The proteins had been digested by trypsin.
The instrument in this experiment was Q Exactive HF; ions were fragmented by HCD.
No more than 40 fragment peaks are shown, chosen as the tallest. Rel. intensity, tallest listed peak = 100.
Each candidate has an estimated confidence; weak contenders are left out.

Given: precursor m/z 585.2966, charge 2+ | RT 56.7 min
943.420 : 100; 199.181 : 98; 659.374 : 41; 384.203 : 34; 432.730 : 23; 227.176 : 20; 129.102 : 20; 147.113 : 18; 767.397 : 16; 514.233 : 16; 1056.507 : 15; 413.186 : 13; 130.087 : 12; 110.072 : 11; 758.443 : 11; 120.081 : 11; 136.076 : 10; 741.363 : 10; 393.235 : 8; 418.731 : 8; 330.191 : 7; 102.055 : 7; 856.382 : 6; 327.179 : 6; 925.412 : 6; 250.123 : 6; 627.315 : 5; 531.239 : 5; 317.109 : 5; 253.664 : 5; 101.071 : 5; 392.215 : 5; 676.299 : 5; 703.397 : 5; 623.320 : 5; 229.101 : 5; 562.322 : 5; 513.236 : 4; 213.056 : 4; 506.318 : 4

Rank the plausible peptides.
IISDNLTYCK
Chance of being right: 99%

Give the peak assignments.
129.102	y(1)-H2O
130.087	y(1)-NH3
136.076	immonium Y
147.113	y(1)
199.181	a(2)
227.176	b(2)
250.123	y(2)
317.109	SDN internal
413.186	y(3)
514.233	y(4)
627.315	y(5)
741.363	y(6)
856.382	y(7)
925.412	y(8)-H2O
943.420	y(8)
1056.507	y(9)

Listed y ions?
y1, y2, y3, y4, y5, y6, y7, y8 and y9.

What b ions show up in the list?
b2.

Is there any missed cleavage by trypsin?
It has none.